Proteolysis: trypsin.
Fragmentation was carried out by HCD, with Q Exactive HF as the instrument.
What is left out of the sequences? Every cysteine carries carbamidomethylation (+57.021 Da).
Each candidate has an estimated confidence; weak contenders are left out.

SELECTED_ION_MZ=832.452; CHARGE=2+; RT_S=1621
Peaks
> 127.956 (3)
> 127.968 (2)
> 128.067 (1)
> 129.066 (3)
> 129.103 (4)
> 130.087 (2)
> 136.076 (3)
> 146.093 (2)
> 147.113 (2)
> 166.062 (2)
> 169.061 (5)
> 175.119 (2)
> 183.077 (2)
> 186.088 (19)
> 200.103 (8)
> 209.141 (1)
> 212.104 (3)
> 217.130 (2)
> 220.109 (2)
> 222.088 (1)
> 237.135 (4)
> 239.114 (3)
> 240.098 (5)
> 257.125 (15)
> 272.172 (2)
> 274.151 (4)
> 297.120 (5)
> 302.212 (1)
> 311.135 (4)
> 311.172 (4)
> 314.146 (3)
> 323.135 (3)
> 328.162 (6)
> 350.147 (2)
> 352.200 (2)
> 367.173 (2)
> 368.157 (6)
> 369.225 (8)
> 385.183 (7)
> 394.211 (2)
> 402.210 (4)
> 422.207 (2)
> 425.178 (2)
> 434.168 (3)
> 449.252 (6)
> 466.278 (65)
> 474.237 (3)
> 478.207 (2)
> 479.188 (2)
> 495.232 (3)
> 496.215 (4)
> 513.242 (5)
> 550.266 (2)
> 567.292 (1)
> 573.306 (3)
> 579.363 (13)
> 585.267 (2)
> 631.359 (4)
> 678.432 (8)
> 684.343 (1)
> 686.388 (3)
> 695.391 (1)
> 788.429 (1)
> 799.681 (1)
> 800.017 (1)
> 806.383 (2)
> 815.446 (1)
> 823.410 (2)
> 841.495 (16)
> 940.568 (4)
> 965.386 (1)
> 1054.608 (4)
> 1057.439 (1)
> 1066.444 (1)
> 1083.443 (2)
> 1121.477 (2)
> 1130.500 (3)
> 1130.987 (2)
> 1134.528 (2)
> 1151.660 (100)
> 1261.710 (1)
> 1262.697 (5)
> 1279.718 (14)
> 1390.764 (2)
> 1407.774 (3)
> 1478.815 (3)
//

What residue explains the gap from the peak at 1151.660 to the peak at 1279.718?
A residue mass of 128.059, that of glutamine (Q), matches the observed gap of 128.058.

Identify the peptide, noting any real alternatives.
GQAQQPNVYVLPPPR
Confidence: firm

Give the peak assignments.
ion	m/z
y1	175.119
y2	272.172
y3	369.225
y4	466.278
y5	579.363
y6	678.432
y7	841.495
y8	940.568
y9	1054.608
y10	1151.660
y11	1279.718
y12	1407.774
y13	1478.815
b2	186.088
b3	257.125
b4	385.183
b5	513.242
b8	823.410
y3-17	352.200
y4-17	449.252
y11-17	1262.697
b2-17	169.061
b3-18	239.114
b3-17	240.098
b4-18	367.173
b4-17	368.157
b5-18	495.232
b5-17	496.215
b8-17	806.383
internal QA	200.103
internal PN	212.104
internal PNV	311.172
internal QAQ	328.162
internal PNVY	474.237
internal PNVYV	573.306
internal PNVYVL	686.388
Y immonium	136.076

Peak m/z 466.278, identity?
Ion y4 is the peak at m/z 466.278: the last 4 residues (PPPR), charge 1+.

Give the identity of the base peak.
m/z: 1151.660 | Ion: y10 | Description: the last 10 residues (PNVYVLPPPR), charge 1+

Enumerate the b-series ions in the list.
b2, b3, b4, b5 and b8.

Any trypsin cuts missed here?
Zero missed sites.